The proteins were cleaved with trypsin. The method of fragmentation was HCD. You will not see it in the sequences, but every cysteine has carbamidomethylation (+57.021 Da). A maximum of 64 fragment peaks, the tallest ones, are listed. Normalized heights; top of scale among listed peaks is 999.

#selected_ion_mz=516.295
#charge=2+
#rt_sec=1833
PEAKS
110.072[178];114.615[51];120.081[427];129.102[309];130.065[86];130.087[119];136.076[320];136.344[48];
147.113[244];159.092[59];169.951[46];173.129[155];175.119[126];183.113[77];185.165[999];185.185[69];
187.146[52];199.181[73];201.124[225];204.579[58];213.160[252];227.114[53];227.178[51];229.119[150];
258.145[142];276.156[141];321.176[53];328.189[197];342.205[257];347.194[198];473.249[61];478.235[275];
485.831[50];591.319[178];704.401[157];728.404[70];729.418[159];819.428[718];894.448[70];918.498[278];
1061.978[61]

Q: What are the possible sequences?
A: IVDLIMAEK
Conf.: confident, 99%

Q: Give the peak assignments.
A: 147.113 is y1+, 276.156 is y2+, 347.194 is y3+, 478.235 is y4+, 591.319 is y5+, 704.401 is y6+, 819.428 is y7+, 918.498 is y8+, 213.160 is b2+, 328.189 is b3+, 129.102 is y1-H2O+, 130.087 is y1-NH3+, 258.145 is y2-H2O+, 185.165 is a2+, 199.181 is internal-LI-CO, 201.124 is internal-DL-CO, 227.178 is internal-LI, 229.119 is internal-DL, 342.205 is internal-DLI

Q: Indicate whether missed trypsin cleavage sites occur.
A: Missed sites: 0.